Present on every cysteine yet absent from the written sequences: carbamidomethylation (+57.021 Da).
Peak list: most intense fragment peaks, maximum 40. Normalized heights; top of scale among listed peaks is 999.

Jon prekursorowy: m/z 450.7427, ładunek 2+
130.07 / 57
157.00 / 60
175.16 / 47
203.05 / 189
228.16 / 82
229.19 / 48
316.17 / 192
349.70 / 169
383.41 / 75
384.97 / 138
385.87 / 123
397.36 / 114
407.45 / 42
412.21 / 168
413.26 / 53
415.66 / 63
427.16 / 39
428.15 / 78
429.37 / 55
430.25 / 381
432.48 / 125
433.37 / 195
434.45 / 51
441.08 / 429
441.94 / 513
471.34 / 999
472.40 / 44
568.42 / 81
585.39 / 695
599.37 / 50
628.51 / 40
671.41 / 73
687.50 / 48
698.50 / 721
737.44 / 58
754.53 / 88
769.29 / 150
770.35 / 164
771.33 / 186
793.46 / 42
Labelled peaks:
| m/z | ion |
|---|---|
| 471.34 | y4 |
| 585.39 | y5 |
| 698.50 | y6 |
| 349.70 | y6++ |
| 407.45 | y7++ |
| 203.05 | b2 |
| 316.17 | b3 |
| 430.25 | b4 |
| 754.53 | b7 |
| 130.07 | y1-NH3 |
| 568.42 | y5-NH3 |
| 412.21 | b4-H2O |
| 737.44 | b7-NH3 |
| 175.16 | a2 |
| 441.94 | precursor-H2O++ |
| 472.40 | y4 13C |
Leading candidate: SDLNPNIK
Chance of being right: 99%
Modifications: none
Formula: C38H65N11O14
Mass error: -0.4 ppm
Backbone bonds with an ion: 5 of 7
Protein match: Uncharacterized protein YxkC (yxkC, P94356)
Measured neutral mass: 899.471 Da
Peptide ends: one end was not made by the enzyme

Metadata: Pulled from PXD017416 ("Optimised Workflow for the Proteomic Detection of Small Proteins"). Sample origin: Bacillus subtilis subsp. subtilis str. 168. Sample details: strain: 168 trp+; material: cells (intracellular proteins); extract: Lys-C digest; method: LTQ Orbitrap Elite, CID. Fragmentation used: CID. Low-resolution MS/MS; allow 0.5 m/z on fragment masses.